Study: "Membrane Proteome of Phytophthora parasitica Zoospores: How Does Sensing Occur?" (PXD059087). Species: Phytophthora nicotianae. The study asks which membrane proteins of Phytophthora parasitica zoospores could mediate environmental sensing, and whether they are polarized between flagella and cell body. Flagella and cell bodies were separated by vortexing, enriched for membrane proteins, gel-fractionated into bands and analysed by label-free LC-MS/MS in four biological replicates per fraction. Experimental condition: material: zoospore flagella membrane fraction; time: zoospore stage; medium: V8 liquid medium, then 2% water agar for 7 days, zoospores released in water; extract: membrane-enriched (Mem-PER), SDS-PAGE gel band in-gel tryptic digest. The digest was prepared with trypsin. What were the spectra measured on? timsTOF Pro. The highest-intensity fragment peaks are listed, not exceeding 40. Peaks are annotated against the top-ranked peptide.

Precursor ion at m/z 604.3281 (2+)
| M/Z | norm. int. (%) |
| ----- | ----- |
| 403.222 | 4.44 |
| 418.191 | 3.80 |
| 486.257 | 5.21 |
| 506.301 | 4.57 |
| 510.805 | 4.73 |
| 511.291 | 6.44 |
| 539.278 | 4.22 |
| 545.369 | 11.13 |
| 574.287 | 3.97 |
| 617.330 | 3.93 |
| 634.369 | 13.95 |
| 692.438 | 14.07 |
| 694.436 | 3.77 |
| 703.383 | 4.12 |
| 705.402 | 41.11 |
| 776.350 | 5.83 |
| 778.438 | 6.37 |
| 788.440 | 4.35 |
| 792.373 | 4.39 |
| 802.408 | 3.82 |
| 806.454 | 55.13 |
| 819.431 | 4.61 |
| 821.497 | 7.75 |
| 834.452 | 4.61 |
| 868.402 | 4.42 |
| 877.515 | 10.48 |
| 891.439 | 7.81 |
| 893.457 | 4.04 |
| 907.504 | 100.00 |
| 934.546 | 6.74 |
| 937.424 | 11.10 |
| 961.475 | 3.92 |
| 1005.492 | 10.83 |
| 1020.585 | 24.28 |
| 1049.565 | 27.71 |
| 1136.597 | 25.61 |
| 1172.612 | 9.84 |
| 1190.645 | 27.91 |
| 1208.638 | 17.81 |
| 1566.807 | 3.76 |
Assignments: y5 (545.369); y6 (692.438); y8 (877.515); y9 (934.546); y10 (1049.565); y11 (1136.597)
Plausible peptides:
1) ASN[Deamidated]GGQFALITK	0.90
Error: +14.2 ppm; Matched intensity: 18%; Bond coverage: 6 of 11; Protein match: Glutamate dehydrogenase (AM587_10005866, W2LM18); Neutral mass: 1206.642 Da; Stretches of unproven order: G5-Q6, A8-K12